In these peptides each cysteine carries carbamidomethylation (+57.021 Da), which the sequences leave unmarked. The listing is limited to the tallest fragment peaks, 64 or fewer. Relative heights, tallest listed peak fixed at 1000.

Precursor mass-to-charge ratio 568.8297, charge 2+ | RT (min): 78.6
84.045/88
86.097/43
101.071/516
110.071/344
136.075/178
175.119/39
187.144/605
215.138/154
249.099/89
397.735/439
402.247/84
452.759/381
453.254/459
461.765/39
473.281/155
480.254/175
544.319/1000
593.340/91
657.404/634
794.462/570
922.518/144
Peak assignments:
mz,ion
84.045,immonium Q-17
86.097,immonium L/I
101.071,immonium Q
110.071,immonium H
175.119,y1
187.144,a2
215.138,b2
397.735,y8(2+)
402.247,y4
453.254,y9-17(2+)
461.765,y9(2+)
473.281,y5
480.254,b4
544.319,y6
593.340,b5
657.404,y7
794.462,y8
922.518,y9
Interpretation: TLQHIAAGIGR
Certainty: 99%
Molecular formula: C49H85N17O14 | Mass error: -1.2 ppm | Species: Pseudomonas putida

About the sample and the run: Source species: Pseudomonas putida KT2440. The sample: strain: PaW85 (KT2440 isogenic); material: whole cells; genotype: rluA deletion; medium: M9 glucose + casamino acids; time: mid-log phase. The proteins were cleaved with trypsin. The mass spectrometer was LTQ Orbitrap XL.